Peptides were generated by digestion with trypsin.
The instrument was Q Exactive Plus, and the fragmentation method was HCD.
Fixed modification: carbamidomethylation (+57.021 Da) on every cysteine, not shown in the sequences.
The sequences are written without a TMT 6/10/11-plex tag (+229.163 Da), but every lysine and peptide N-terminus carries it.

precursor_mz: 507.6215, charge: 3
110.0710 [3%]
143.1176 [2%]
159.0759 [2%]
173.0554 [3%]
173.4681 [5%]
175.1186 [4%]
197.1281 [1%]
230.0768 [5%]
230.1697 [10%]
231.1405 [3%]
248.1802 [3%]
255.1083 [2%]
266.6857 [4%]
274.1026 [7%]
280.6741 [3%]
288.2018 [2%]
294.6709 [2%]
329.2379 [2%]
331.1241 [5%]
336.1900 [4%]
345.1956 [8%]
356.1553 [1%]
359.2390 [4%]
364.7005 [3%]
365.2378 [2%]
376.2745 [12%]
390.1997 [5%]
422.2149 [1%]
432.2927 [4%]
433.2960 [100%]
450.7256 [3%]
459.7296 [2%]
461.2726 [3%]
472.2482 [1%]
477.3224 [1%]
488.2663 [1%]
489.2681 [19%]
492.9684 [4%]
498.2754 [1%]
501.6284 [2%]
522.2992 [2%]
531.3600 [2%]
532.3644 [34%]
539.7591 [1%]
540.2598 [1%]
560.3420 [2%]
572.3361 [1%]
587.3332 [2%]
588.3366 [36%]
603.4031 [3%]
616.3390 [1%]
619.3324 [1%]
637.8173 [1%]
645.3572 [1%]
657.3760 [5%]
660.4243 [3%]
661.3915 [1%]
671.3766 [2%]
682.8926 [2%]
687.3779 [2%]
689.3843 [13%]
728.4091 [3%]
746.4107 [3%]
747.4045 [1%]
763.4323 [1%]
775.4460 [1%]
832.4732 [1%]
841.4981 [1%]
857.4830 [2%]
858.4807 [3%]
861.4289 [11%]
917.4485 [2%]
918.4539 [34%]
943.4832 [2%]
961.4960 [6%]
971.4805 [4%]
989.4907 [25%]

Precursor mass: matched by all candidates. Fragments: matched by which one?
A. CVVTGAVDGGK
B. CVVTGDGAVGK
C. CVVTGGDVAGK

B
In terms of matched b and y ions, the counts are 9 for A, 16 for B and 11 for C.

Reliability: firm, 99%
Peak annotations: 159.08: internal-TG | 173.06: internal-GD | 230.08: internal-GDG | 230.17: cleaved tag | 266.69: y(3)(2+) | 274.10: internal-TGD | 331.12: internal-TGDG | 376.27: y(1) | 390.20: b(1) | 433.30: y(2) | 461.27: a(2) | 489.27: b(2) | 532.36: y(3) | 560.34: a(3) | 588.34: b(3) | 603.40: y(4) | 660.42: y(5) | 661.39: a(4) | 671.38: b(4)-H2O | 689.38: b(4) | 746.41: b(5) | 775.45: y(6) | 832.47: y(7) | 861.43: b(6) | 918.45: b(7) | 961.50: a(8) | 971.48: b(8)-H2O | 989.49: b(8)